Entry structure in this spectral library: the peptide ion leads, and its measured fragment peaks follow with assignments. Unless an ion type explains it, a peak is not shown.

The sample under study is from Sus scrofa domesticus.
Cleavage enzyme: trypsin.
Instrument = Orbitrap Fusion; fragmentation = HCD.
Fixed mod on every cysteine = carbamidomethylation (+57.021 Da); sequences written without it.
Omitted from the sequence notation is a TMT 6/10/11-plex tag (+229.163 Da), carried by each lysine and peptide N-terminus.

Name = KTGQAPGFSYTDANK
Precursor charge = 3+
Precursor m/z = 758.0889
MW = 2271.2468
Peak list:
(120.081, 15.2) imm. F|(136.075, 17.4) imm. Y|
(155.081, 12.7) internal PG|(230.170, 94.7) cleaved tag|
(302.149, 8.9) internal PGF|(373.252, 10.4) b(3)++|
(376.276, 38.9) y(1)+|(389.182, 9.7) internal PGFS|
(437.282, 100.0) b(4)++|(472.800, 61.8) b(5)++|
(490.319, 38.7) y(2)+|(549.837, 53.8) b(7)++|
(561.355, 88.0) y(3)+|(587.427, 16.5) b(1)+|
(623.371, 43.3) b(8)++|(657.884, 16.4) b(9)-H2O++|
(658.381, 17.6) b(9)-H2O++ isotope|(666.887, 37.7) b(9)++|
(676.382, 53.4) y(4)+|(748.419, 14.3) b(10)++|
(777.430, 70.3) y(5)+|(845.559, 18.3) a(4)+|
(856.457, 23.7) b(12)++|(873.555, 54.3) b(4)+|
(916.596, 31.3) a(5)+|(940.493, 20.7) y(6)+|
(944.590, 51.0) b(5)+|(1027.526, 34.9) y(7)+|
(1231.607, 9.3) y(9)+|(1328.664, 18.5) y(10)+
//
Estimated confidence: 99%

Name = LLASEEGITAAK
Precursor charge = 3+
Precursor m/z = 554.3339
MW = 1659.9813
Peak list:
(102.055, 16.5) imm. E|(145.097, 18.5) internal TA-CO|
(169.061, 2.9) internal EG-H2O|(173.092, 6.6) internal TA|
(187.071, 3.6) internal EG|(197.128, 3.5) internal IT-H2O|
(199.071, 3.9) internal SE-H2O|(215.139, 5.8) internal IT|
(217.082, 2.5) internal SE|(230.170, 42.3) cleaved tag|
(241.082, 3.6) internal EE-H2O|(254.149, 9.2) internal LAS-H2O|
(259.092, 3.8) internal EE|(272.160, 5.7) internal LAS|
(315.259, 7.6) a(1)+|(343.254, 17.8) b(1)+|
(376.275, 70.3) y(1)+|(428.343, 3.3) a(2)+|
(447.312, 100.0) y(2)+|(456.337, 20.9) b(2)+|
(518.349, 54.1) y(3)+|(527.375, 33.2) b(3)+|
(596.396, 15.6) b(4)-H2O+|(601.387, 2.6) y(4)-H2O+|
(614.406, 27.5) b(4)+|(619.396, 62.7) y(4)+|
(715.453, 10.2) y(5)-NH3+|(725.437, 7.2) b(5)-H2O+|
(743.448, 50.8) b(5)+|(789.502, 3.2) y(6)+|
(844.494, 7.8) a(6)+|(872.491, 35.4) b(6)+|
(911.501, 8.1) b(7)-H2O+|(929.512, 88.4) b(7)+|
(1014.601, 3.2) a(8)+|(1042.592, 2.6) b(8)+
//
Estimated confidence: 99%

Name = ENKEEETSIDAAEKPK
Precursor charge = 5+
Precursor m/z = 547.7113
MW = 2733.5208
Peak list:
(102.055, 8.6) imm. E|(230.170, 100.0) cleaved tag|
(359.212, 13.3) b(1)+|(376.276, 26.6) y(1)+|
(415.760, 18.2) b(3)++|(415.797, 20.0) y(3)++|
(473.328, 49.0) y(2)+|(480.281, 32.4) b(4)++|
(480.318, 25.9) y(4)++|(544.804, 45.6) b(5)++|
(551.355, 28.6) y(6)++|(558.344, 7.4) internal AEK|
(608.869, 54.2) y(7)++|(609.323, 39.5) b(6)++|
(650.842, 24.5) b(7)-H2O++|(659.848, 24.1) b(7)++|
(665.411, 7.1) y(8)++|(694.360, 39.3) b(8)-H2O++|
(703.363, 25.7) b(8)++|(817.421, 17.4) b(10)++
//
Estimated confidence: 99%

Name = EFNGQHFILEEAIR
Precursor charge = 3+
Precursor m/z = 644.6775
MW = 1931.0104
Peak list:
(110.071, 100.0) imm. H|(120.081, 16.4) imm. F|
(158.092, 5.8) y(1)-NH3+|(175.119, 30.1) y(1)+|
(230.170, 53.2) cleaved tag|(243.134, 6.4) internal LE|
(257.140, 7.2) internal HF-CO|(271.176, 5.3) y(2)-NH3+|
(285.135, 6.2) internal HF|(331.218, 7.1) a(1)+|
(359.213, 16.1) b(1)+|(359.240, 9.9) y(3)+|
(443.214, 5.1) internal LEEA|(463.223, 6.7) b(6)-NH3++|
(471.735, 22.8) b(6)++|(488.281, 12.5) y(4)+|
(506.281, 11.8) b(2)+|(545.270, 6.1) b(7)++|
(617.326, 10.0) y(5)+|(620.324, 11.4) b(3)+|
(677.345, 21.2) b(4)+|(730.409, 27.2) y(6)+|
(777.409, 21.2) a(5)+|(805.404, 68.0) b(5)+|
(843.493, 37.2) y(7)+|(990.562, 31.1) y(8)+|
(1127.621, 5.5) y(9)+
//
Estimated confidence: 99%